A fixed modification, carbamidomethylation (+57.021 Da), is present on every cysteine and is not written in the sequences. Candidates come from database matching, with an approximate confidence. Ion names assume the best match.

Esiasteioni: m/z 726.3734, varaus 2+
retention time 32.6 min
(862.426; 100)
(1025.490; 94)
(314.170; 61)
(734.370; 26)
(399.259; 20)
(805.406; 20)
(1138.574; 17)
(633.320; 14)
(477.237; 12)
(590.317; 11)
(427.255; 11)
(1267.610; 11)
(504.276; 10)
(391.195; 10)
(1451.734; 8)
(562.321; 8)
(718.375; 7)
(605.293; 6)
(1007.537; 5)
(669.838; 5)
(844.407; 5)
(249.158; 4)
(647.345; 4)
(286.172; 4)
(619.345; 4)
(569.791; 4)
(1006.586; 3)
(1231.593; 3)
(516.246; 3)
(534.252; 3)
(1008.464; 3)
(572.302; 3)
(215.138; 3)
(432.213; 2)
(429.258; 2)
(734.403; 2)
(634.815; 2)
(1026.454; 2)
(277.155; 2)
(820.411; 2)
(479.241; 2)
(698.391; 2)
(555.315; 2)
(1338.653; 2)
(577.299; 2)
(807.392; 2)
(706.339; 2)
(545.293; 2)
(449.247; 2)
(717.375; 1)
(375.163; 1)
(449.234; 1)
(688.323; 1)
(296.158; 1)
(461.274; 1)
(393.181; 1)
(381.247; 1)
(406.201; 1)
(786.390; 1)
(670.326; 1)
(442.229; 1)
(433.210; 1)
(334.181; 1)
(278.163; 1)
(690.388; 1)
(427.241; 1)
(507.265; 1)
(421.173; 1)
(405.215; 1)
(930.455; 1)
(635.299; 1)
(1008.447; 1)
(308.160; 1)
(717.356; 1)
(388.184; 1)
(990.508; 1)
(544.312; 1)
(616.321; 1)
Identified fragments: y3 +SER = 391.20; y4 +I = 504.28; y5 +E = 633.32; y6 +T = 734.37; y7 +A = 805.41; y8 +G = 862.43; y9 +Y = 1025.49; y10 +I = 1138.57; y10++ = 569.79; y11 +E = 1267.61; y12 +A = 1338.65; y12++ = 669.84; b3 +IAE = 314.17; b4 +I = 427.26; b5 +Y = 590.32; b6 +G = 647.35; b7 +A = 718.38; y8-H2O = 844.41; y9-NH3 = 1008.46; b3-H2O = 296.16; b5-H2O = 572.30; b9-H2O = 930.46; a3 = 286.17; a4 = 399.26; a5 = 562.32; a6 = 619.35; precursor-H2O++ = 717.38; precursor = 1451.73; IY-CO internal = 249.16; IY internal = 277.16; IYGA internal = 405.22; AEIY internal = 477.24
Rank 1: IAEIYGATEISER [0.99]
Mods: none
Chemical formula: C63H102N16O23
Precursor error: +1.3 ppm
Matched intensity: 86%

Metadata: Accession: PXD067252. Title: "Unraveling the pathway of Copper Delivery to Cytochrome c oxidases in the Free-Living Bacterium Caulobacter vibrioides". The sample derives from Caulobacter vibrioides NA1000. Experimental condition: strain: NA1000; material: whole cells. The digesting enzyme was trypsin. Measurements were performed with timsTOF Pro as the instrument.